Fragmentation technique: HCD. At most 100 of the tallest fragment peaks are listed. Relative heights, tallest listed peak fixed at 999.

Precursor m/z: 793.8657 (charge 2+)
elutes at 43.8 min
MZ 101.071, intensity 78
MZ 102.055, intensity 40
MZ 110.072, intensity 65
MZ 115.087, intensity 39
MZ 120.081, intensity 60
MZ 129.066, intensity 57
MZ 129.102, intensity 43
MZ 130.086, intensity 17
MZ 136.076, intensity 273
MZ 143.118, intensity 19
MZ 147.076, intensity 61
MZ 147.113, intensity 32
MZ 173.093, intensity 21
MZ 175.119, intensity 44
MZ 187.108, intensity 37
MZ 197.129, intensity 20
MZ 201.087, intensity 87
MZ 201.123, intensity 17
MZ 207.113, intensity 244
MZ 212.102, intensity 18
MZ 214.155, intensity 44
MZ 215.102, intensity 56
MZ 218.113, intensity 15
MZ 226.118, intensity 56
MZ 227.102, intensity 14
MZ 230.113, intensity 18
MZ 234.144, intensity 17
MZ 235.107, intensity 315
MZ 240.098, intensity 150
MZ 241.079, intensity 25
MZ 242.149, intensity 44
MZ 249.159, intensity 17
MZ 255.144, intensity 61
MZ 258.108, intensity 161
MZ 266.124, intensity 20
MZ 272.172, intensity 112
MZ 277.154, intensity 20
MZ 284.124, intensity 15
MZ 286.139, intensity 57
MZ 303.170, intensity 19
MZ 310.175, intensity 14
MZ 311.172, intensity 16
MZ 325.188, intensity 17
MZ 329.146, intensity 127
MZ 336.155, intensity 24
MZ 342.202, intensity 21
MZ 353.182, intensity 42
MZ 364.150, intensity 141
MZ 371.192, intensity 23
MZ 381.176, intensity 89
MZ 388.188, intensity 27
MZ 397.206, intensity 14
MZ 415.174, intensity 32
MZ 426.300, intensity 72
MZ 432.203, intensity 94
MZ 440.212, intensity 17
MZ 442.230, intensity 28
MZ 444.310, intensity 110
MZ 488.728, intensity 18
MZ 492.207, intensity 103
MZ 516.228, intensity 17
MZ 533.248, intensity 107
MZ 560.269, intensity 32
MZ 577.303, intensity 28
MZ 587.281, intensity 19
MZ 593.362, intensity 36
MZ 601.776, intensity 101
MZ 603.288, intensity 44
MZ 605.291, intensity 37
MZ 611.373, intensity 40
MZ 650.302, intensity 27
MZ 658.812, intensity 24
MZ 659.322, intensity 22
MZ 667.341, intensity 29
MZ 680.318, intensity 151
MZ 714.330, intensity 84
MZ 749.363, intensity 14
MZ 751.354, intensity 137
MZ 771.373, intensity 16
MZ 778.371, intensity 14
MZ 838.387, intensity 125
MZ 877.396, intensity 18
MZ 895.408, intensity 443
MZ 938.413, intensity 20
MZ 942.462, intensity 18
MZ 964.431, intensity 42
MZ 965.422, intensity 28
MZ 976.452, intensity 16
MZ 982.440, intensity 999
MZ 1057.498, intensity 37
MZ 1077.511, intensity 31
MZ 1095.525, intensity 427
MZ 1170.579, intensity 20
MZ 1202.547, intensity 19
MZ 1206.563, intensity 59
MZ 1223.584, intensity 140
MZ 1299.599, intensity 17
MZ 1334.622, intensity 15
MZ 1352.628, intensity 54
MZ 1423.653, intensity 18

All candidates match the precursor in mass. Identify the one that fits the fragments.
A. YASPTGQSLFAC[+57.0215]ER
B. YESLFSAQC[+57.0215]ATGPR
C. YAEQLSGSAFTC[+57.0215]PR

C
The b and y ions that match come to 4 for A, 3 for B and 17 for C.

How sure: 99%
Peak identities: 175.119 y1 | 272.172 y2 | 432.203 y3 | 533.248 y4 | 680.318 y5 | 751.354 y6 | 838.387 y7 | 895.408 y8 | 982.440 y9 | 1095.525 y10 | 1223.584 y11 | 1352.628 y12 | 1423.653 y13 | 235.107 b2 | 364.150 b3 | 492.207 b4 | 605.291 b5 | 255.144 y2-NH3 | 415.174 y3-NH3 | 516.228 y4-NH3 | 877.396 y8-H2O | 964.431 y9-H2O | 965.422 y9-NH3 | 1077.511 y10-H2O | 1206.563 y11-NH3 | 603.288 y11-H2O 2+ | 1334.622 y12-H2O | 587.281 b5-H2O | 207.113 a2 | 336.155 a3 | 173.093 internal AE-CO | 201.087 internal AE | 201.123 internal LS | 214.155 internal QL-CO | 230.113 internal EQ-CO | 240.098 internal EQ-H2O | 242.149 internal QL | 258.108 internal EQ | 329.146 internal AEQ | 353.182 internal EQL-H2O | 371.192 internal EQL | 442.230 internal AEQL | 101.071 imm(Q) | 102.055 imm(E) | 120.081 imm(F) | 136.076 imm(Y)